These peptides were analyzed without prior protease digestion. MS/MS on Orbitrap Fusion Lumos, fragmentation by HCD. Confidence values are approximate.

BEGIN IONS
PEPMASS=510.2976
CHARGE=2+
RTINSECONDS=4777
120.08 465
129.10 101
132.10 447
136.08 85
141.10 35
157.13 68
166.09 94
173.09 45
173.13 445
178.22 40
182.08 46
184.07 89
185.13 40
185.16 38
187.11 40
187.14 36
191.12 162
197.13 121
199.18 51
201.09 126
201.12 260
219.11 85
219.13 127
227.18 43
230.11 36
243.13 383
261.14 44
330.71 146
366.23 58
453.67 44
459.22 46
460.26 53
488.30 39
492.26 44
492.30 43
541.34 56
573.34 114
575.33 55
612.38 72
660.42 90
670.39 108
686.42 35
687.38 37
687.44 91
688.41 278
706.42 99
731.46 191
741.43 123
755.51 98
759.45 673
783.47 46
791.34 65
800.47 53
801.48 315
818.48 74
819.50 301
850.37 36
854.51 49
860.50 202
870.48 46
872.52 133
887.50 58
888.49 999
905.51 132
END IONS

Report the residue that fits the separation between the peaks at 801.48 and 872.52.
Observed 71.04, residue mass 71.04, matched to alanine (A).

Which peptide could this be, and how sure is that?
FAIRSLAEL 0.99

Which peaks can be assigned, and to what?
120.08 is imm F; 132.10 is y1; 157.13 is int(AI-CO); 173.09 is int(AE-CO); 185.13 is int(AI); 191.12 is a2; 201.09 is int(AE); 219.11 is b2; 243.13 is y2-H2O; 261.14 is y2; 488.30 is b4; 575.33 is b5; 660.42 is a6; 670.39 is y6-H2O; 688.41 is b6; 731.46 is a7; 759.45 is b7; 783.47 is y7-H2O; 801.48 is y7; 854.51 is y8-H2O; 860.50 is a8; 870.48 is b8-H2O; 872.52 is y8; 888.49 is b8
Probably mixed in: ISMKILNSL [z=2] - 201.12 is b2; 219.13 is y2; 460.26 is b4; 573.34 is b5; 686.42 is b6; 687.44 is y6; 800.47 is b7; 818.48 is y7; 887.50 is b8; 905.51 is y8